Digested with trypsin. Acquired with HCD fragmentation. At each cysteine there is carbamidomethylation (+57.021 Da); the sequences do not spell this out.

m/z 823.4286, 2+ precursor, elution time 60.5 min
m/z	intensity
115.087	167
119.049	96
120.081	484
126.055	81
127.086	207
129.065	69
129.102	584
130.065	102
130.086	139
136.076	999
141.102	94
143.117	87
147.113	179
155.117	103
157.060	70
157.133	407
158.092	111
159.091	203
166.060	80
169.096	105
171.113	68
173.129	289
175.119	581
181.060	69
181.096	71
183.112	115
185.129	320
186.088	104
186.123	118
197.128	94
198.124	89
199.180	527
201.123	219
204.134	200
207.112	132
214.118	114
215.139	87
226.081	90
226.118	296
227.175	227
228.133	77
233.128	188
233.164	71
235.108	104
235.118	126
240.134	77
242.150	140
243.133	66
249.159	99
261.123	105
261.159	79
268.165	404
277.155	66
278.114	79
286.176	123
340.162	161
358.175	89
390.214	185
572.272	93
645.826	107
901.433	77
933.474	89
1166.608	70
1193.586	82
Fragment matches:
147.113  y1 +K
204.134  y2 +G
390.214  y3 +W
933.474  y8
1193.586  y10 +PY
645.826  y11(2+) +P
227.175  b2 +LL
129.102  y1-18
130.086  y1-17
186.123  y2-18
199.180  a2
358.175  internal PPY
572.272  internal PPYVD
136.076  immonium Y
159.091  immonium W
Interpretation: LLEPPYVDSIEWGK (0.99)
Modifications: none; Theoretical neutral mass: 1644.8399 Da; Precursor error: +1.7 ppm; Backbone bonds with an ion: 7 of 13; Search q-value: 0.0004; Measured neutral mass: 1644.843 Da; Order not fixed by the main ion series: P5-Y6, V7-E11